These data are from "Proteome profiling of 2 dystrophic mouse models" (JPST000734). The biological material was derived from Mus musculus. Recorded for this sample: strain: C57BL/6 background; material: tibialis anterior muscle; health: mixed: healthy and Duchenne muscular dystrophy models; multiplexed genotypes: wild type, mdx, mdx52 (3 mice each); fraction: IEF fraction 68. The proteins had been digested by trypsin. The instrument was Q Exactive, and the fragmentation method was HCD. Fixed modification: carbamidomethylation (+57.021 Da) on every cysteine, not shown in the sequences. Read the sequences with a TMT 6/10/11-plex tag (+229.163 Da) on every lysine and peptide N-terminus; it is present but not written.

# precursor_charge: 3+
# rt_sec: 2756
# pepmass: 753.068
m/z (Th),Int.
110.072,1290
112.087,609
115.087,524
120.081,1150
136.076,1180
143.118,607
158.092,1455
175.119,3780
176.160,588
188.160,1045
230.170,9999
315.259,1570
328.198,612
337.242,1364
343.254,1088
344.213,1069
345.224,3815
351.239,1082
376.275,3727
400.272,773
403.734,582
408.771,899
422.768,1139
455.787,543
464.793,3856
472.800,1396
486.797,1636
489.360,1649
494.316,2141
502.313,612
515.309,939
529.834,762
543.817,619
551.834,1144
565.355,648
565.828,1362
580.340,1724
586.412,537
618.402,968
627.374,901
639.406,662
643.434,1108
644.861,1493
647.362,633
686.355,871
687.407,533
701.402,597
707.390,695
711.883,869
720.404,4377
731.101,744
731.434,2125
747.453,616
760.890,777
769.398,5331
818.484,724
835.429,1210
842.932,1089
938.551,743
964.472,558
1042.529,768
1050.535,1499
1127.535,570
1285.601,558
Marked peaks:
ion	m/z
y1	175.119
y3	345.224
y6	720.404
y7	835.429
y8	964.472
y9	1127.535
y11	1285.601
b1	344.213
b2 2+	351.239
b3 2+	422.768
b4 2+	486.797
b5 2+	515.309
b6 2+	565.828
b7 2+	647.362
b8 2+	711.883
b9 2+	769.398
b10 2+	842.932
y1-NH3	158.092
y3-NH3	328.198
b9-NH3 2+	760.890
Imm-R-NH3	112.087
Imm-F	120.081
Imm-Y	136.076
tag ion	230.170
Top candidate: NKE(+14.02)QGTYEDFVEGLR
Confidence in the match: strong, 90%
Chemical formula: C94[13C]8H159N23[15N]2O32 | Cleavages seen: 12 of 14 | From protein: Myosin light chain 4 (Myl4, P09541) | Location: 122-136